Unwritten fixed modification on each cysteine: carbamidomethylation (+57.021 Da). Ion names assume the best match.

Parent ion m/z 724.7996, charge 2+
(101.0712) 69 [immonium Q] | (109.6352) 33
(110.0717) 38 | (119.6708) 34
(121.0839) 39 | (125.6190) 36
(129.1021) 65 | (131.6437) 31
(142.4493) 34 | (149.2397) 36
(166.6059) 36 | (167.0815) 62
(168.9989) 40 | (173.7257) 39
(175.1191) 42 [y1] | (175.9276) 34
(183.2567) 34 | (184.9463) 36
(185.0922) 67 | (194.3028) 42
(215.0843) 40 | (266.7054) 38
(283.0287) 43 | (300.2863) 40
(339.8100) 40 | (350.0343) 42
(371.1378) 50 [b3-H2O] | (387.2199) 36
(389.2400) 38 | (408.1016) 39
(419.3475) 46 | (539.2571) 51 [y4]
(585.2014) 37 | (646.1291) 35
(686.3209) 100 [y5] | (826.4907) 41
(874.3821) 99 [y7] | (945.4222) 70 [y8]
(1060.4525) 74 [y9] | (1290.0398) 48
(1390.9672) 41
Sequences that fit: {"EMQDAGMFYSNR": 0.99}
Modifications: none | Mass error: -1.0 ppm | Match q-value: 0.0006 | From protein: Adenylyl cyclase-associated protein (CAP1, A0A671U7N5) | Residues: 156-167 | Organism: Sparus aurata | Measured neutral mass: 1447.585 Da | Stretches of unproven order: E1-Q3, G6-M7, Y9-N11

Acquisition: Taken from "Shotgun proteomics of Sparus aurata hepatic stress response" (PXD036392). Taxon: Sparus aurata. Conditions of this sample: material: liver; trial: hypoxia; time: 48 h. Protease used: trypsin. For these measurements the instrument was Q Exactive.